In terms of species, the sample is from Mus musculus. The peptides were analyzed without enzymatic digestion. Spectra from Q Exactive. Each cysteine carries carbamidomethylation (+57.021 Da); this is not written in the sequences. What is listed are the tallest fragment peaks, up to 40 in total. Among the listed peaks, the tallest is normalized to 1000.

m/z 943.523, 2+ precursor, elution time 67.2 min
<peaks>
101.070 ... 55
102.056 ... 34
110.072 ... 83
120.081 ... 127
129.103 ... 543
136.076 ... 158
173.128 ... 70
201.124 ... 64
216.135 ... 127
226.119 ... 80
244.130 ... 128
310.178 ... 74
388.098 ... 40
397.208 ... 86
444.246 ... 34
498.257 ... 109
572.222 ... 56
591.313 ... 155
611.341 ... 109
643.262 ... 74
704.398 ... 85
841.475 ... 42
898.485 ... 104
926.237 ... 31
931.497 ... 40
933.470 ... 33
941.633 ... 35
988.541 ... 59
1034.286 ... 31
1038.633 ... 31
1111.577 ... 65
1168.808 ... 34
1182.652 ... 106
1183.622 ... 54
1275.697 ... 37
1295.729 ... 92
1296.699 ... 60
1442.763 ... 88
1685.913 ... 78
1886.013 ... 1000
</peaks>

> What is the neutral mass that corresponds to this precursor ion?
The value is 1885.031 Da, the product of (m/z − 1.00728) and 2.

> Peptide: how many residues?
It contains 17 residues.

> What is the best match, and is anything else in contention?
* SLDKFLANVSTVLTSKY [high, 90%]

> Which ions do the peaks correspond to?
  310.178 y2
  397.208 y3
  498.257 y4
  611.341 y5
  898.485 y8
  1295.729 y12
  1685.913 y15
  201.124 b2
  444.246 b4
  591.313 b5
  704.398 b6
  988.541 b9
  1275.697 b12
  173.128 a2
  120.081 imm(F)
  136.076 imm(Y)

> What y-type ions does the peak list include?
y2, y3, y4, y5, y8, y12 and y15.

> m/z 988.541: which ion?
The peak at m/z 988.541 is b9: the first 9 residues (SLDKFLANV), charge 1+.

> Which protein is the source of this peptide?
Hemoglobin subunit alpha (HBA, P01966, Bos taurus), residues 125 to 141.

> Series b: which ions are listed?
b2, b4, b5, b6, b9 and b12.